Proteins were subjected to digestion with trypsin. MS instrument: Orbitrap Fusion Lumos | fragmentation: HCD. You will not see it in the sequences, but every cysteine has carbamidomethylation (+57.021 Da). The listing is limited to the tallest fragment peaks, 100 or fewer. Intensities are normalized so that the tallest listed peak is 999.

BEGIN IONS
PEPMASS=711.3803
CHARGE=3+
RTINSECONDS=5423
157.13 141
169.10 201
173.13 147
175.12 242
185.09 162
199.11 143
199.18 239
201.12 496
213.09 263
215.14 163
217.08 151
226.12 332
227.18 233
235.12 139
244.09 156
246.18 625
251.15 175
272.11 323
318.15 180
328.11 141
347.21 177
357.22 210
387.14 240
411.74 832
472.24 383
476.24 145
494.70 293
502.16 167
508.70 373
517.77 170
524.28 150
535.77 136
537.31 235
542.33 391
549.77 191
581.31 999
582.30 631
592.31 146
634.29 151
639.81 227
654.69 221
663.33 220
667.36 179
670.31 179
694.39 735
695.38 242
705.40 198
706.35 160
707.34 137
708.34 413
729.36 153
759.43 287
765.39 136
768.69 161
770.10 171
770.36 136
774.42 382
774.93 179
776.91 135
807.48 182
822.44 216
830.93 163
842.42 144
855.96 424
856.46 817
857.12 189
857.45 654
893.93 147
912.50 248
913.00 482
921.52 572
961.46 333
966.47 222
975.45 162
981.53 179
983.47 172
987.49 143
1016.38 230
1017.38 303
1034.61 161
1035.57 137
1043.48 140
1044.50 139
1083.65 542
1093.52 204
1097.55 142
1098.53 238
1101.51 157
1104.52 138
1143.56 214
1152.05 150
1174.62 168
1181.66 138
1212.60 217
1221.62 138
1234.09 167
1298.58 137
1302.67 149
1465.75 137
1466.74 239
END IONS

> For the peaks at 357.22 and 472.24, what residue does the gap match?
Gap: 115.02 | Match: aspartate (D) | Residue mass: 115.03

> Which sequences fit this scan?
DLKDPHSSAFLNLIGYVSR (99%)

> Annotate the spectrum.
175.12 = y1 | 201.12 = a2 | 357.22 = b3 | 472.24 = b4 | 476.24 = b9++ | 524.28 = y4 | 549.77 = b10++ | 581.31 = y5 | 663.33 = b12++ | 694.39 = y6 | 706.35 = b6 | 807.48 = y7 | 822.44 = y15-NH3++ | 921.52 = y8 | 1034.61 = y9 | 1098.53 = b10 | 1181.66 = y10